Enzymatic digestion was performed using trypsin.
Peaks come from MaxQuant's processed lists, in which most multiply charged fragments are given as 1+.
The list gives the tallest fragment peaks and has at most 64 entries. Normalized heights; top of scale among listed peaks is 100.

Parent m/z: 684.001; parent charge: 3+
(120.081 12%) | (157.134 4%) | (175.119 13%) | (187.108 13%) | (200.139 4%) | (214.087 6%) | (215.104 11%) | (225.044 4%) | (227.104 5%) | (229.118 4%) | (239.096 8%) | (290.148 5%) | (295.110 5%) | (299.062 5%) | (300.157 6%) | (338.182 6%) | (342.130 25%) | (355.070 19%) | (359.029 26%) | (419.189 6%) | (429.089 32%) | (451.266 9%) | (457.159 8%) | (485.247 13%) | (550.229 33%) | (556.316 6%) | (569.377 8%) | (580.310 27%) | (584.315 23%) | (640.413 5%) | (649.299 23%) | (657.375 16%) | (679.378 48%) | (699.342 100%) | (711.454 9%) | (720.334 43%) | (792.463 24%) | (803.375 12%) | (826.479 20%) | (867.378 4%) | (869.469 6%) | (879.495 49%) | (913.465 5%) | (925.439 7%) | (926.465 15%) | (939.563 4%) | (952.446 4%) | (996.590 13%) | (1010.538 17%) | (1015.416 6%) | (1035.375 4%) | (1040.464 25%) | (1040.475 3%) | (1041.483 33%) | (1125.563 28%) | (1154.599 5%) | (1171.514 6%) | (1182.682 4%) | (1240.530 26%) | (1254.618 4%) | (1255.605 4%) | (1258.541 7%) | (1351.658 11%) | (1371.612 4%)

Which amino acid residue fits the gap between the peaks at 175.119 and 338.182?
The two peaks differ by 163.063; this matches tyrosine (Y), residue mass 163.063.

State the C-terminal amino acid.
Arginine [R].

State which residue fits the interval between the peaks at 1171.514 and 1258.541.
That is a gap of 87.027, so it matches serine (S) (residue mass 87.032).

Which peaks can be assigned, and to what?
175.119 y1+ +R | 338.182 y2+ +Y | 451.266 y3+ +L | 580.310 y4+ +E | 679.378 y5+ +V | 792.463 y6+ +L | 879.495 y7+ +S | 1010.538 y8+ +M | 1125.563 y9+ +D | 1351.658 y11+ +PE | 485.247 b5+ | 584.315 b6+ +V | 699.342 b7+ +D | 925.439 b9+ +PE | 1040.464 b10+ +D | 1171.514 b11+ +M | 1258.541 b12+ +S | 1371.612 b13+ +L | 1240.530 b12-H2O+ | 187.108 VD-CO internal | 215.104 VD internal | 227.104 PE internal | 229.118 VE internal | 300.157 EAV internal | 342.130 DPE internal | 457.159 DPED internal

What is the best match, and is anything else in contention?
RGAEAVDPEDMSLVELYR, 0.99

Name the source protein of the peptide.
Dedicator of cytokinesis protein 3 isoform X1 (LOC118262119, A0A9R0CTU7, Spodoptera frugiperda), residues 165 to 182; the same sequence is also encoded elsewhere (other genes: 3).

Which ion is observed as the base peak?
What appears at m/z 699.342 is b7+, namely the first 7 residues (RGAEAVD), charge 1+.

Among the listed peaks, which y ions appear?
y1, y2, y3, y4, y5, y6, y7, y8, y9 and y11.

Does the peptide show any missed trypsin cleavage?
1 skipped, after R1.